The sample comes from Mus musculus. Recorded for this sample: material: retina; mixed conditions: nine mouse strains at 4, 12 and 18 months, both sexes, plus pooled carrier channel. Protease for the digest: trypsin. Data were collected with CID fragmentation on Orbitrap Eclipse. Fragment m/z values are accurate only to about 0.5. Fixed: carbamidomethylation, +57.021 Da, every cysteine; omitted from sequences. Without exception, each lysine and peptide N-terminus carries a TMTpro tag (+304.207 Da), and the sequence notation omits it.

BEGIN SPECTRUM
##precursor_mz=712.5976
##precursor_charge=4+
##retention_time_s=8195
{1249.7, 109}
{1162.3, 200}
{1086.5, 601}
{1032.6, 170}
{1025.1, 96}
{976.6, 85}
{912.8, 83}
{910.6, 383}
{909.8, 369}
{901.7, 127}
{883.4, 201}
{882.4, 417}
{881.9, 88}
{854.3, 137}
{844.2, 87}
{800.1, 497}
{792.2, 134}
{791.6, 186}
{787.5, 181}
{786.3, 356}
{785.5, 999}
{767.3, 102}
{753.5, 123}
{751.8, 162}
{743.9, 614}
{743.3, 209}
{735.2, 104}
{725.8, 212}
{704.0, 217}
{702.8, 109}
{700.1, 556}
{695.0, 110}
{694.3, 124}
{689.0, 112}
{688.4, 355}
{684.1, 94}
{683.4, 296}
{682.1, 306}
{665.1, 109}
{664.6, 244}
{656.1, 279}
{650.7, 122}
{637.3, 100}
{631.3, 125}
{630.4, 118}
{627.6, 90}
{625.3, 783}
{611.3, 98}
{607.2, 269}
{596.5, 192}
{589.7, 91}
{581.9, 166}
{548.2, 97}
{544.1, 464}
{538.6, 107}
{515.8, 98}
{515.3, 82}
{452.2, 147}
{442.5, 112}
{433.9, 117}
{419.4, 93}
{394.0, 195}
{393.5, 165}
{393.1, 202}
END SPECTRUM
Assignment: FWDEFGYLSANWNQPPSSELR (firm, 99%)
Formula: C126[13C]7H184N30[15N]2O38
Monoisotopic mass: 2846.3625 Da
Bond coverage: 11 of 20
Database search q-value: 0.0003
Protein match: ATPase MORC2A (Morc2a, Q69ZX6)
Organism: Mus musculus
Neutral mass: 2846.361 Da
What each peak is: y7+ at 785.5, b6+ at 1086.5, y12++ at 700.1, y14++ at 800.1, b4+ at 882.4, y16++ at 909.8, y7+ isotope at 786.3, y6+ at 688.4, b8++ at 682.1, y11++ at 664.6, y13++ at 743.3, b4+ isotope at 883.4, b1+ at 452.2, b3+ at 753.5, b7+ at 1249.7